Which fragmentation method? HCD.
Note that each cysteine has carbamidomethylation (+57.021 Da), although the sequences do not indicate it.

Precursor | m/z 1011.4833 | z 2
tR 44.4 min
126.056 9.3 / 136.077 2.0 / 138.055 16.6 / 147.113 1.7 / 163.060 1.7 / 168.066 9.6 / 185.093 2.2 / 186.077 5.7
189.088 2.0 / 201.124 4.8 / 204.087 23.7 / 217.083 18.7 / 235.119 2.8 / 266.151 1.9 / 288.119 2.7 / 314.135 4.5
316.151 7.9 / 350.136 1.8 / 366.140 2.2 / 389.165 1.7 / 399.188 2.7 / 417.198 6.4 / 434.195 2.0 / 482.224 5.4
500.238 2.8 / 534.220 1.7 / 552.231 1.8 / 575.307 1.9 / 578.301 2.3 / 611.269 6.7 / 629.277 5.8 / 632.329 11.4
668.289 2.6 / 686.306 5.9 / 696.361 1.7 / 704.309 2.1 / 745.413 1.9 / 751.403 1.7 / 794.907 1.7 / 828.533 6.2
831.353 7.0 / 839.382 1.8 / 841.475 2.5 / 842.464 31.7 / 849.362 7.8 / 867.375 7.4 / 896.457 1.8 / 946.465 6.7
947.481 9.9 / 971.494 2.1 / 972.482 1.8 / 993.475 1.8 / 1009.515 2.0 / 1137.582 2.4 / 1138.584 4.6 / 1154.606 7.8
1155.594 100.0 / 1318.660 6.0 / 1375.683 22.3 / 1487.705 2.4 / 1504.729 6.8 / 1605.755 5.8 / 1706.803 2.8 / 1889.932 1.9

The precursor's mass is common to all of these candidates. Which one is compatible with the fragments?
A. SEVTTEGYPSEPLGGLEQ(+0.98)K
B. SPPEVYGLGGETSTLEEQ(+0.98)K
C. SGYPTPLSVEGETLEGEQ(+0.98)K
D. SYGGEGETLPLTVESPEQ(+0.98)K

A
Matched b and y ions by option: 18 for A, 2 for B, 1 for C and 1 for D.

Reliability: very strong
Ion assignments:
m/z 147.11: y(1)
m/z 575.31: y(5)
m/z 632.33: y(6)
m/z 745.41: y(7)
m/z 842.46: y(8)
m/z 971.49: y(9)
m/z 1155.59: y(11)
m/z 578.30: y(11) 2+
m/z 1318.66: y(12)
m/z 1375.68: y(13)
m/z 1504.73: y(14)
m/z 1605.76: y(15)
m/z 1706.80: y(16)
m/z 217.08: b(2)
m/z 316.15: b(3)
m/z 417.20: b(4)
m/z 704.31: b(7)
m/z 867.38: b(8)
m/z 1137.58: y(11)-H2O
m/z 1138.58: y(11)-NH3
m/z 1487.71: y(14)-NH3
m/z 399.19: b(4)-H2O
m/z 500.24: b(5)-H2O
m/z 629.28: b(6)-H2O
m/z 686.31: b(7)-H2O
m/z 849.36: b(8)-H2O
m/z 189.09: a(2)
m/z 839.38: a(8)
m/z 185.09: int PS
m/z 201.12: int VT
m/z 288.12: int TEG
m/z 314.14: int PSE
m/z 350.14: int EGY
m/z 389.17: int TTEG
m/z 136.08: imm. Y